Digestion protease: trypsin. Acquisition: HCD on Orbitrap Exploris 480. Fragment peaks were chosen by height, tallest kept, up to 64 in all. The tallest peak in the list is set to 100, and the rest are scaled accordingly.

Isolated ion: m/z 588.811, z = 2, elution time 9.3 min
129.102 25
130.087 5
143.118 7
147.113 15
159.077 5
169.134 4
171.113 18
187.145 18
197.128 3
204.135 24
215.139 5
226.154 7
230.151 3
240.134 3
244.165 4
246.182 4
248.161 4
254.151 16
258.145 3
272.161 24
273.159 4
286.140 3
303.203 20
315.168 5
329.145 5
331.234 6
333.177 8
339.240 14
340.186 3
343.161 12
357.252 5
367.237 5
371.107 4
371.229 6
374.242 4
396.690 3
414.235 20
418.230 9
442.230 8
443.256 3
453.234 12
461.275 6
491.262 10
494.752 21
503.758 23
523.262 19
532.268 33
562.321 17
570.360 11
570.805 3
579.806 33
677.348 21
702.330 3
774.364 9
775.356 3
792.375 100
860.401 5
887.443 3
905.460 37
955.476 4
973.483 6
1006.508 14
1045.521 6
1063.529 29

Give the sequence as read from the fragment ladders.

Precursor record: m/z 588.811 | charge 2+ | neutral mass 1175.607 Da.

Here is the y series, read from the C-terminus and starting from water plus a proton (19.018):
y1 147.113: +128.095 = K
y2 204.135: +57.022 = G
y3 333.177: +129.042 = E
y4 461.275: +128.098 = K
y5 562.321: +101.046 = T
y6 677.348: +115.027 = D
y7 792.375: +115.027 = D
y8 905.460: +113.085 = L/I
y9 1006.508: +101.048 = T
y10 1063.529: +57.021 = G
Step from the last y ion to MH+: 113.09 = L/I

b ladder from the N-terminus, baseline proton = 1.007:
b2 171.113: +170.106 = a gap, perhaps A + V, or G + L/I
b3 272.161: +101.048 = T
b(n) 973.483: +701.322 = an unread stretch
The whole peptide (MH+ - H2O) lies 185.12 above the last b ion, matching a gap, perhaps G + K

Matched to LGTIDDTKEGK, 1175.603 Da calc. The ladders do not distinguish L from I.

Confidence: 99%
Annotation:
* 147.113 = y1
* 204.135 = y2
* 333.177 = y3
* 461.275 = y4
* 562.321 = y5
* 677.348 = y6
* 792.375 = y7
* 396.690 = y7²⁺
* 905.460 = y8
* 453.234 = y8²⁺
* 1006.508 = y9
* 503.758 = y9²⁺
* 1063.529 = y10
* 532.268 = y10²⁺
* 171.113 = b2
* 272.161 = b3
* 973.483 = b9
* 129.102 = y1-H2O
* 130.087 = y1-NH3
* 315.168 = y3-H2O
* 774.364 = y7-H2O
* 775.356 = y7-NH3
* 887.443 = y8-H2O
* 494.752 = y9-H2O²⁺
* 1045.521 = y10-H2O
* 523.262 = y10-H2O²⁺
* 254.151 = b3-H2O
* 367.237 = b4-H2O
* 955.476 = b9-H2O
* 143.118 = a2
* 244.165 = a3
* 579.806 = precursor-H2O²⁺
* 159.077 = internal-GT
* 187.145 = internal-TI-CO
* 197.128 = internal-TI-H2O
* 215.139 = internal-TI
* 230.151 = internal-TK
* 240.134 = internal-KE-H2O
* 258.145 = internal-KE